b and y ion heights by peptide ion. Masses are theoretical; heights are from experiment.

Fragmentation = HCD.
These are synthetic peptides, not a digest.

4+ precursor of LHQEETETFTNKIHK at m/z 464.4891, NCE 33
147.11 366 y1
251.15 999 b2
254.63 19 b4^2+
284.17 423 y2
319.15 26 b5^2+
320.20 18 y5^2+
369.67 67 b6^2+
370.72 205 y6^2+
379.21 480 b3
397.26 186 y3
444.26 288 y7^2+
494.78 455 y8^2+
508.25 560 b4
525.35 81 y4
559.30 194 y9^2+
609.83 167 y10^2+
637.29 280 b5
639.39 212 y5
738.34 72 b6
740.44 512 y6
887.51 154 y7
988.56 112 y8

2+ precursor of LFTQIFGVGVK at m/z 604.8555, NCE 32
147.11 132 y1
246.18 40 y2
261.16 450 b2
303.20 260 y3
303.68 11 y6^2+
362.21 95 b3
402.27 89 y4
424.26 24 y8^2+
459.29 341 y5
474.78 32 y9^2+
490.27 66 b4
603.35 25 b5
606.36 706 y6
719.45 741 y7
847.50 305 y8
948.55 999 y9
1095.62 123 y10

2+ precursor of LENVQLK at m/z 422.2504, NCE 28
147.11 621 y1
243.13 477 b2
244.17 822 y4^2+
260.20 136 y2
301.19 63 y5^2+
487.32 103 y4
601.37 999 y5
730.41 640 y6

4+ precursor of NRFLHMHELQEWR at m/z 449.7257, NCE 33
175.12 410 y1
271.15 125 b2
312.83 51 b7^3+
334.68 212 b5^2+
355.84 132 b8^3+
361.20 726 y2
393.53 23 b9^3+
400.21 86 b6^2+
418.22 204 b3
460.23 59 y10^3+
468.73 565 b7^2+
490.24 522 y3
499.25 23 y7^2+
531.30 250 b4
533.26 999 b8^2+
589.80 262 b9^2+
618.30 482 y4
653.83 19 b10^2+
668.36 242 b5
731.38 85 y5
799.40 555 b6
860.43 24 y6
997.48 22 y7

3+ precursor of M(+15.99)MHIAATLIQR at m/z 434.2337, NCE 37
175.12 600 y1
208.63 25 y3^2+
279.08 21 b2
300.64 20 b5^2+
303.18 513 y2
416.14 503 b3
416.26 999 y3
529.23 169 b4
529.35 384 y4
600.26 149 b5
630.39 211 y5
671.30 71 b6
701.43 146 y6
772.47 70 y7
885.55 25 y8